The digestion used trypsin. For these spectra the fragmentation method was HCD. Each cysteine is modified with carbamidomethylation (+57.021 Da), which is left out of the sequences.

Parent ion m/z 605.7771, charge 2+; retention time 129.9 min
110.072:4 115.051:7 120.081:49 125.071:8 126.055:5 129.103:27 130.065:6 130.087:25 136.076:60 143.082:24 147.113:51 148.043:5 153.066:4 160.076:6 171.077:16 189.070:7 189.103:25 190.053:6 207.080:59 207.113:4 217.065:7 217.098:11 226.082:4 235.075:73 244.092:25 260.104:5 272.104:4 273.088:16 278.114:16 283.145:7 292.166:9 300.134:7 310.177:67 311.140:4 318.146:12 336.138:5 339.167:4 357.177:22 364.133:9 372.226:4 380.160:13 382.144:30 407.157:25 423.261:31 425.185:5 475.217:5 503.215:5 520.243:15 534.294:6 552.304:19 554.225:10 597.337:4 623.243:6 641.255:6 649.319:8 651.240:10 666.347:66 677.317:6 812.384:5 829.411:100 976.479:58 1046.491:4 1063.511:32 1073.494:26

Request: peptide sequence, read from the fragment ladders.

The neutral mass is 1209.540 Da for the 2+ precursor at m/z 605.7771.

y series, read from the C-terminus, starting from water plus a proton (19.018):
y1 147.113: +128.095 = K
y2 310.177: +163.064 = Y
y3 423.261: +113.084 = L/I
y4 552.304: +129.043 = E
y5 666.347: +114.043 = N
y6 829.411: +163.064 = Y
y7 976.479: +147.068 = F
y8 1063.511: +87.032 = S
From the last y ion to the whole peptide (MH+): 147.04 = M(+15.99)

b-ion ladder, read starting at the N-terminus, from a single proton (1.007):
b2 235.075: +234.068 = possibly M(+15.99) + S (order not shown)
b3 382.144: +147.069 = F

The peptide matched here is M(ox)SFYNELYK; its mass is calculated as 1209.538 Da. Telling L from I takes more than these masses.

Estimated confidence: 0.99
Annotated peaks: immonium F = 120.081; y1-H2O = 129.103; y1-NH3 = 130.087; immonium Y = 136.076; y1 = 147.113; b2-CH4SO = 171.077; a2 = 207.080; b2-H2O = 217.065; internal-NE-H2O = 226.082; b2 = 235.075; internal-NE = 244.092; internal-YN = 278.114; internal-FY-CO = 283.145; y2-H2O = 292.166; y2 = 310.177; internal-FY = 311.140; b3-CH4SO = 318.146; internal-NEL-H2O = 339.167; internal-NEL = 357.177; b3-H2O = 364.133; b3 = 382.144; internal-YNE = 407.157; y3 = 423.261; internal-FYN = 425.185; internal-YNEL = 520.243; y4-H2O = 534.294; y4 = 552.304; internal-FYNE = 554.225; y5-NH3 = 649.319; y5 = 666.347; y6-NH3 = 812.384; y6 = 829.411; y7 = 976.479; y8-NH3 = 1046.491; y8 = 1063.511